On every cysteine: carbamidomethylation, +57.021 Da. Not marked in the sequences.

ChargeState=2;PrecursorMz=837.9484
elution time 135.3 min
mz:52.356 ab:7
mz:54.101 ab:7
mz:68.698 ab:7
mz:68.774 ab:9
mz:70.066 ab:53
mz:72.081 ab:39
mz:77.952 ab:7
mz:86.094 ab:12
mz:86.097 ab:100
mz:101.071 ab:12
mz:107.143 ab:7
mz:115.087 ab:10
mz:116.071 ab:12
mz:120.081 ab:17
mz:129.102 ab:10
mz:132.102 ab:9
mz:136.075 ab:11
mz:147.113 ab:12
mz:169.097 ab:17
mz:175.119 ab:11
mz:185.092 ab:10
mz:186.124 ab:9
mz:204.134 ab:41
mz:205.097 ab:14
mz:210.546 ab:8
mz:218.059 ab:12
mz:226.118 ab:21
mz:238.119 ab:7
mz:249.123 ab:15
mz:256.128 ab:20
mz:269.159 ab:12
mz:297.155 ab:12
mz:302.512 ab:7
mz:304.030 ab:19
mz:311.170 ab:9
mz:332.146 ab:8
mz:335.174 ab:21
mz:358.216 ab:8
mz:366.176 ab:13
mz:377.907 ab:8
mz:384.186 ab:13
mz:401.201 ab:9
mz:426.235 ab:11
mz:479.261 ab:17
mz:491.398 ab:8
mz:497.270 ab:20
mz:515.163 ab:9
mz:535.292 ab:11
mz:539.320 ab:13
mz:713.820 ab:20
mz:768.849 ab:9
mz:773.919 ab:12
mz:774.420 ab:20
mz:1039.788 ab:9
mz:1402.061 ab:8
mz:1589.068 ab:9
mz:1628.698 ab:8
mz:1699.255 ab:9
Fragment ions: 147.113 -> y1 +K, 204.134 -> y2 +G, 335.174 -> y3 +M, 535.292 -> y5 +SL, 773.919 -> y15²⁺, 226.118 -> b3 +GAP, 297.155 -> b4 +A, 384.186 -> b5 +S, 497.270 -> b6 +L, 129.102 -> y1-H2O, 186.124 -> y2-H2O, 366.176 -> b5-H2O, 479.261 -> b6-H2O, 101.071 -> a2, 269.159 -> a4, 169.097 -> internal AP, 238.119 -> internal PAS-H2O, 256.128 -> internal PAS, 426.235 -> internal PASLG, 539.320 -> internal PASLGL, 70.066 -> imm. P, 86.097 -> imm. L/I, 774.420 -> y15²⁺+i
Plausible peptides:
  GAPASLGLWSLSSLMGK | 0.99
Monoisotopic mass: 1673.8811 Da
Error: +0.7 ppm
Explained intensity: 56%
Source protein: Eukaryotic translation initiation factor 2A (CNAG_05366, J9VWD6)
Location: 204-220
Neutral mass: 1673.882 Da
Residues the ladder does not order: G1-A2, G7-S12, S13-L14

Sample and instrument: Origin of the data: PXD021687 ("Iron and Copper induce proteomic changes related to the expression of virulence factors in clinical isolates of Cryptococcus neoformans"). The sample analysed here came from Cryptococcus neoformans VNI. Experimental condition: strain: clinical isolate 2807 (VNI); material: cytoplasmic protein extract of yeast cells; medium: minimal medium. The proteins were cleaved with trypsin. Instrument = Q Exactive HF.